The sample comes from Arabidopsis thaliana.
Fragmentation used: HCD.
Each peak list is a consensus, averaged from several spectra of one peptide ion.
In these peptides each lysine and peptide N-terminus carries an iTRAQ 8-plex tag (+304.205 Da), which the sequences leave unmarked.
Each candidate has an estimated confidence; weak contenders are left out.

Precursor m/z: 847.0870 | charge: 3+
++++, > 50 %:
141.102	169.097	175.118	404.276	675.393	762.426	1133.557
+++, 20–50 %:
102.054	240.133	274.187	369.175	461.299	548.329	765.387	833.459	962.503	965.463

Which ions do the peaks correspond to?
175.118 y1; 274.187 y2; 765.387 y6; 965.463 y8; 1133.557 y10; 404.276 b1; 461.299 b2; 548.329 b3; 762.426 b5; 833.459 b6; 962.503 b7; 141.102 internal PA-CO; 169.097 internal PA; 240.133 internal PAA; 369.175 internal PAAE; 102.054 immonium E

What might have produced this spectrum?
* VGSVDAEEDSIPAAESQFEVR (confidence 0.99)

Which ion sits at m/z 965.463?
m/z 965.463 is identified as y8, representing the last 8 residues (AESQFEVR), charge 1+.

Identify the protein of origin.
Translocase of chloroplast 159, chloroplastic (TOC159, O81283), residues 562 to 582.

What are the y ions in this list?
y1, y2, y6, y8 and y10.

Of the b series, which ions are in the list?
b1, b2, b3, b5, b6 and b7.